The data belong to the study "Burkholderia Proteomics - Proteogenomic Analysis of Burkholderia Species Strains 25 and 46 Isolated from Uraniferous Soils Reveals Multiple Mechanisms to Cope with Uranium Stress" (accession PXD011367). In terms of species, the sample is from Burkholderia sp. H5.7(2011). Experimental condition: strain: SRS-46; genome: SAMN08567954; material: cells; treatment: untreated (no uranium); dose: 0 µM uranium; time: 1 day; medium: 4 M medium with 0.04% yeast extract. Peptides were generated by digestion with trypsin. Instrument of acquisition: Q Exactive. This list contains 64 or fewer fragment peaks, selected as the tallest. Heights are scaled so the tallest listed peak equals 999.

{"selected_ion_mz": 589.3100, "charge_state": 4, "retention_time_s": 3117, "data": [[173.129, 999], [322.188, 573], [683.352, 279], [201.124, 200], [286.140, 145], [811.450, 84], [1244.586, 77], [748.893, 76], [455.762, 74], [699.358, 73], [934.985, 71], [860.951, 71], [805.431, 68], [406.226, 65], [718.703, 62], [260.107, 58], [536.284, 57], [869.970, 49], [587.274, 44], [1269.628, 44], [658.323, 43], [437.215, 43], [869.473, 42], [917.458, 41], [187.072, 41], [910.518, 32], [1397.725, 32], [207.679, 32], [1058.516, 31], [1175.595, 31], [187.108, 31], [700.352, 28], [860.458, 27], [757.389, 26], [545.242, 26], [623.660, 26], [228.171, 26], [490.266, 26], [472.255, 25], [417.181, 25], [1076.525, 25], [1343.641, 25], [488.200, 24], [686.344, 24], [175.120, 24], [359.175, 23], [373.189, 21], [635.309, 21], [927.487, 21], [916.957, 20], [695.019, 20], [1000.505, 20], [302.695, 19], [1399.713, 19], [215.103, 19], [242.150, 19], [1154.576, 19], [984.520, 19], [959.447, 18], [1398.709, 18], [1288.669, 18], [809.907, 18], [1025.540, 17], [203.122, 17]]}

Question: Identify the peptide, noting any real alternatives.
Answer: TVADVMQLVKDEDVKFVDFR (high, 99%)

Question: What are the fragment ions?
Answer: 173.129 a2 | 175.120 y1 | 187.072 int. AD | 187.108 int. DV-CO | 201.124 b2 | 215.103 int. DV | 228.171 int. VK | 242.150 int. QL | 260.107 int. MQ | 286.140 int. VAD | 322.188 y2 | 359.175 int. VMQ | 373.189 int. MQL | 406.226 y6^2+ | 417.181 int. ADVM | 437.215 y3 | 455.762 y7^2+ | 488.200 int. KDED | 490.266 int. DVKF | 536.284 y4 | 623.660 y15^3+ | 635.309 y10^2+ | 683.352 y5 | 695.019 y17^3+ | 699.358 y11^2+ | 718.703 y18^3+ | 748.893 y12^2+ | 805.431 y13^2+ | 811.450 y6 | 860.458 y14-H2O^2+ | 860.951 y14-NH3^2+ | 869.473 y14^2+ | 869.970 y14^2+ isotope | 910.518 y7 | 934.985 y15^2+ | 984.520 y16^2+ | 1025.540 y8 | 1154.576 y9

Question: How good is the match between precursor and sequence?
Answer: The error is +5.1 ppm, given a calculated m/z of 589.3070.

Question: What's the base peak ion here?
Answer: Ion: a2. m/z: 173.129. Corresponds to the first 2 residues (TV), charge 1+, minus CO.

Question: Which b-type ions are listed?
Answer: b2.

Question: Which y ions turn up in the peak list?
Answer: y1, y2, y3, y4, y5, y6, y7, y8, y9, y10, y11, y12, y13, y14, y15, y16, y17 and y18.